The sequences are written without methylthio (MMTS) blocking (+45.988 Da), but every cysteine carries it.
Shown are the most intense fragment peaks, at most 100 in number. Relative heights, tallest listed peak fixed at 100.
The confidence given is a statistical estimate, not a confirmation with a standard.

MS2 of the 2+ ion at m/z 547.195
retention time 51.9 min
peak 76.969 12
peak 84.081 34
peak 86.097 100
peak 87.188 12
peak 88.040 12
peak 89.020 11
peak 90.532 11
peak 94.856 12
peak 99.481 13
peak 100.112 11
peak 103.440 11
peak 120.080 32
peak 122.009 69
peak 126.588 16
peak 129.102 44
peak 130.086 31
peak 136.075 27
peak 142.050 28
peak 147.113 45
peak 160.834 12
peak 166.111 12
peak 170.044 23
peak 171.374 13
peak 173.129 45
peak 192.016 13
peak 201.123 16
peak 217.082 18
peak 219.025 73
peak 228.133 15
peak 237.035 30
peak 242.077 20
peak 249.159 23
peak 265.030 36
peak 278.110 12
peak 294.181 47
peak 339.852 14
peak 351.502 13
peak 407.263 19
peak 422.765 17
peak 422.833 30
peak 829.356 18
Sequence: CDGCSEIFK - confident, 99%
PTMs: only the fixed ones
Calculated mass: 1092.3748 Da
Backbone bonds with an ion: 4 of 8
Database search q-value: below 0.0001
From protein: Four and a half LIM domains protein 2 isoform X1 (LOC103523348, A0A1S3DUC8)
Residues: 166-174
Precursor neutral mass: 1092.375 Da
Peaks accounted for: 84.081 imm(K-NH3), 86.097 imm(L/I), 88.040 imm(D), 120.080 imm(F), 122.009 a1+, 129.102 y1-H2O+, 130.086 y1-NH3+, 147.113 y1+, 217.082 int(SE), 237.035 a2+, 265.030 b2+, 294.181 y2+, 407.263 y3+, 829.356 y7+

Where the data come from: The sample derives from Diaphorina citri. Protease for the digest: trypsin. These spectra were measured on Q Exactive.